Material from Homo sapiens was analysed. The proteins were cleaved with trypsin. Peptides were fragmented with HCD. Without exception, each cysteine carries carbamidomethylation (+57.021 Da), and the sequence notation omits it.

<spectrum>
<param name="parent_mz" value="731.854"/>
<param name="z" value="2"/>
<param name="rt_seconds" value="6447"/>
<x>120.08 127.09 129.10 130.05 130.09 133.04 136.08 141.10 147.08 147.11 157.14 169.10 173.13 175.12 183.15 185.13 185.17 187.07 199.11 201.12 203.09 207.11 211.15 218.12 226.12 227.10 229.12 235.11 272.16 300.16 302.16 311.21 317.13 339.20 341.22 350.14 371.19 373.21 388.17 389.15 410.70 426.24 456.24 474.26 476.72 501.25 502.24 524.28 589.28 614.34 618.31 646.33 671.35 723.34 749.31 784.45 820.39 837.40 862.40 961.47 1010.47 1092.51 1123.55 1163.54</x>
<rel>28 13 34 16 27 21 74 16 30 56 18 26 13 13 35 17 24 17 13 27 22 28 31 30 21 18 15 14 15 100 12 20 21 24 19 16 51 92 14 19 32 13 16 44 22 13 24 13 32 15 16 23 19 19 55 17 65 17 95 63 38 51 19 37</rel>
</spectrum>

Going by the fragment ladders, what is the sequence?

Precursor m/z 731.854 at 2+ works out to 1461.693 Da neutral mass.

Reading from the C-terminal end, the y series starts at water plus a proton (19.018):
y1 147.11: +128.09 = K
y3 373.21: +226.10 = a gap (could be E + P, in either order)
y4 474.26: +101.05 = T
y5 589.28: +115.02 = D
y6 749.31: +160.03 = C(+57.02)
y7 862.40: +113.09 = L/I
y8 961.47: +99.07 = V
y9 1092.51: +131.04 = M
y10 1163.54: +71.03 = A
Subtract the last y ion from the whole peptide (MH+): 299.16 = a gap (could be L/I + W, in either order)

The b series is read from the N-terminus and starts from a proton (1.007):
b 187.07: +186.06 = a gap (could be W, or A + D, or E + G, in either order)
b 300.16: +113.09 = L/I
b 371.19: +71.03 = A
b 502.24: +131.05 = M

Putting the steps together: [gap 186.06]LAMVLCDT[gap 226.10]K. This is not a full sequence. Any L could be I.

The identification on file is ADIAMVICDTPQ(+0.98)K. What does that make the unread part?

AD accounts for the 186.06 gap (calc. 186.064).
PQ(+0.98) accounts for the 226.10 gap (calc. 226.095).
Calculated mass 1461.684 Da; observed 1461.693 Da.

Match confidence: 99%
Peak identities: 147.11 [y1]; 373.21 [y3]; 474.26 [y4]; 589.28 [y5]; 749.31 [y6]; 862.40 [y7]; 961.47 [y8]; 1092.51 [y9]; 1163.54 [y10]; 187.07 [b2]; 300.16 [b3]; 371.19 [b4]; 502.24 [b5]; 129.10 [y1-H2O]; 130.09 [y1-NH3]; 272.16 [a3]; 723.34 [p-NH3²⁺]; 157.14 [internal IA-CO]; 185.13 [internal IA]; 199.11 [internal TP]; 201.12 [internal DI-CO]; 203.09 [internal AM]; 227.10 [internal PQ(+0.98)]; 229.12 [internal DI]; 302.16 [internal AMV]; 389.15 [internal ICD]; 133.04 [imm. C(cam)]